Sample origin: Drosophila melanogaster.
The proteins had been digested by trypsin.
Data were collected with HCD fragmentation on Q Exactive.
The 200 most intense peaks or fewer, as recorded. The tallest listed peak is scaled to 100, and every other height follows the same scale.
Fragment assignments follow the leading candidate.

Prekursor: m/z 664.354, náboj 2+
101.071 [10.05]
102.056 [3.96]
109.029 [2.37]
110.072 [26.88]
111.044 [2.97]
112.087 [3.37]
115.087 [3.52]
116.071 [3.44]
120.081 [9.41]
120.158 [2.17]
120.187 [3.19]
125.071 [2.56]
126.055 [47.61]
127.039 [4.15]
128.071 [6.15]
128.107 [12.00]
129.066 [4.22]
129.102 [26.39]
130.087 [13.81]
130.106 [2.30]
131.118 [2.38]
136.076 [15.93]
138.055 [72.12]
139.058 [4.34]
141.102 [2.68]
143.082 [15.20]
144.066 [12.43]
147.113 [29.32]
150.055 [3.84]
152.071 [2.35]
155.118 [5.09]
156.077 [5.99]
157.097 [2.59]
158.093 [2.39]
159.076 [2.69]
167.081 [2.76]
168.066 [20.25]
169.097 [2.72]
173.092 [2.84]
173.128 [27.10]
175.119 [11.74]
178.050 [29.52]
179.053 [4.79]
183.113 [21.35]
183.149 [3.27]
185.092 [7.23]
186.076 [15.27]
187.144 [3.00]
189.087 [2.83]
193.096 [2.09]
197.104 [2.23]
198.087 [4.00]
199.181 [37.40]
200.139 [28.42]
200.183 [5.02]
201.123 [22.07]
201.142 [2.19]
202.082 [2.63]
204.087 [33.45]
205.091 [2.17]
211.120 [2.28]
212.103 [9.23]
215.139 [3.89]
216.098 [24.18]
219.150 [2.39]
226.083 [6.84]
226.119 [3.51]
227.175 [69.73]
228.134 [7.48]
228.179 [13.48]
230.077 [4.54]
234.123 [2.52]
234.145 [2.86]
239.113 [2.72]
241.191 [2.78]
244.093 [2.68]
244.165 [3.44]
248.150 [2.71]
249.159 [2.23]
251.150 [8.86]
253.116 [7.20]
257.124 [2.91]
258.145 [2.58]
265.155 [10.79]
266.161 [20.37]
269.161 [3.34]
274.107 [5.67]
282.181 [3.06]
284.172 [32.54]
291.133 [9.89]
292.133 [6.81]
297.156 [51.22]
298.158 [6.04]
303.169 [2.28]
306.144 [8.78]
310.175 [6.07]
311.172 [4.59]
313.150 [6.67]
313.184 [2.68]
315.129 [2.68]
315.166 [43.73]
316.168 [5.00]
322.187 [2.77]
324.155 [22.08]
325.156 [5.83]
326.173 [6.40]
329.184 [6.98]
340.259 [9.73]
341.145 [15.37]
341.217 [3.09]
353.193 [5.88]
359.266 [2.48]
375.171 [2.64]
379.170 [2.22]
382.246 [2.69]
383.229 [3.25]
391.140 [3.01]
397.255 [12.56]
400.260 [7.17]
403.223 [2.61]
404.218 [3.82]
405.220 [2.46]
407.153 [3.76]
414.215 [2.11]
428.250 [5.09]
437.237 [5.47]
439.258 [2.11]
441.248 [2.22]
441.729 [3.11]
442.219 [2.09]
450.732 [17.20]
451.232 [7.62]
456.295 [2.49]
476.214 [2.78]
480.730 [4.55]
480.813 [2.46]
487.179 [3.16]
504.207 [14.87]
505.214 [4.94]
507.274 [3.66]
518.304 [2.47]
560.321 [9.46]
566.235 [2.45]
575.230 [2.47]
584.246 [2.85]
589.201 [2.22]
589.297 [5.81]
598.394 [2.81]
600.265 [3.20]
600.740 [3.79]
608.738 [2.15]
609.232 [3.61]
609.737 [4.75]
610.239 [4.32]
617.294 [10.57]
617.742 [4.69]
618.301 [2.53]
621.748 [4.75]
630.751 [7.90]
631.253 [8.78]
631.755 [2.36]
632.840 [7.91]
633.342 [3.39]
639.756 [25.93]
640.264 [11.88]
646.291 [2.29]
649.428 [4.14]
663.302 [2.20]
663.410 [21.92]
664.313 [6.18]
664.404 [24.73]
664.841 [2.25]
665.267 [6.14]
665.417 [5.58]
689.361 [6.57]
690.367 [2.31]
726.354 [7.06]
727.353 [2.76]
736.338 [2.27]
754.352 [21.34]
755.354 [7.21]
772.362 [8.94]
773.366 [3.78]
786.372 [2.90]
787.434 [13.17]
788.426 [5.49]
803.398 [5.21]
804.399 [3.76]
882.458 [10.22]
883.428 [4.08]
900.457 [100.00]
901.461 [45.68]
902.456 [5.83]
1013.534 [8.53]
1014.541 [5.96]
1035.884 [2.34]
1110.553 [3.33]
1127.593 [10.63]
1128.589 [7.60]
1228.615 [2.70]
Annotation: 102.06 -> imm E, 110.07 -> imm H, 129.10 -> y1-H2O, 130.09 -> y1-NH3, 130.11 -> y1-H2O 13C, 136.08 -> imm Y, 147.11 -> y1, 173.13 -> a2, 183.11 -> b2-H2O, 201.12 -> b2, 266.16 -> y2-H2O, 284.17 -> y2, 297.16 -> b3-H2O, 298.16 -> b3-H2O 13C, 311.17 -> int. TNL-H2O, 315.17 -> b3, 316.17 -> b3 13C, 329.18 -> int. TNL, 341.15 -> int. PNE, 397.26 -> y3, 407.15 -> int. NEY, 414.22 -> int. YLH, 428.25 -> b4, 441.73 -> y7-H2O^2, 442.22 -> y7-NH3^2, 450.73 -> y7^2, 451.23 -> y7^2 13C, 504.21 -> int. PNEY, 505.21 -> int. PNEY 13C, 507.27 -> y8^2, 560.32 -> y4, 617.29 -> int. PNEYL, 618.30 -> int. PNEYL 13C, 689.36 -> y5, 690.37 -> y5 13C, 754.35 -> int. PNEYLH, 755.35 -> int. PNEYLH 13C, 786.37 -> y6-NH3, 803.40 -> y6, 804.40 -> y6 13C, 883.43 -> y7-NH3, 900.46 -> y7, 901.46 -> y7 13C, 902.46 -> y7 13C2, 1013.53 -> y8, 1014.54 -> y8 13C, 1110.55 -> y9-NH3, 1127.59 -> y9, 1128.59 -> y9 13C
Leading candidate: VTNLPNEYLHK, firm
Modifications: none; Calculated monoisotopic mass: 1326.6932 Da; Bond coverage: 9 of 10; Source protein: DNA-binding protein modulo (mod, P13469); Residues: 179-189; Taxon: Drosophila melanogaster; Measured neutral mass: 1326.693 Da; Stretches of unproven order: V1-T2